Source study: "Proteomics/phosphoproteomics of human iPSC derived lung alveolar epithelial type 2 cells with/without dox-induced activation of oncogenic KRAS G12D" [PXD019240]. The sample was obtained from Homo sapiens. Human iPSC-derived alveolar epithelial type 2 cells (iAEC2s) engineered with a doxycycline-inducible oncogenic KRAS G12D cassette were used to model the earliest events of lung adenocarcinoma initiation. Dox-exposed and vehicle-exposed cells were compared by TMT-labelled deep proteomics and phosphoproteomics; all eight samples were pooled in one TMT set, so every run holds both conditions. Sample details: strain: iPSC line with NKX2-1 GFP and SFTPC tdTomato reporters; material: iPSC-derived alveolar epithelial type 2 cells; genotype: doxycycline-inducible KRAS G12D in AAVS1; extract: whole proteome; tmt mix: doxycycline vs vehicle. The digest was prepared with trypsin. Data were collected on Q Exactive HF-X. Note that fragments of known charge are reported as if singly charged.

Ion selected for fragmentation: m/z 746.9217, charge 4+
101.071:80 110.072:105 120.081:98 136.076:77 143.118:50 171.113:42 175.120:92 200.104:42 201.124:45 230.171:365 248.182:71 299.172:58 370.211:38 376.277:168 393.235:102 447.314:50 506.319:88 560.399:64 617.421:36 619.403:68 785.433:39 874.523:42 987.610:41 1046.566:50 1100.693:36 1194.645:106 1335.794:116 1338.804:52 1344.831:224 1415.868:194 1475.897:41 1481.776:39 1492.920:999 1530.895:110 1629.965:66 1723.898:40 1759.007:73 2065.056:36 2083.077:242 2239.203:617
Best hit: GLQAQIASSGLTVEVDAPK(+229.16)SQDLAK(+229.16) [90%]
Elemental formula: C124[13C]8H224N32[15N]2O43 | Precursor mass error: -0.6 ppm | Explained intensity: 33% | Taxon: Homo sapiens | Stretches of unproven order: G1-L2, Q5-V13, P18-D22
Labelled peaks: 230.171 [intact tag] | 1344.831 [y8] | 1415.868 [y9] | 376.277 [y1] | 1530.895 [y10] | 101.071 [immonium Q] | 1759.007 [y12] | 1629.965 [y11] | 560.399 [y3] | 299.172 [b3] | 447.314 [y2] | 143.118 [a2] | 171.113 [b2] | 785.433 [internal PK(+229.16)SQD] | 370.211 [b4]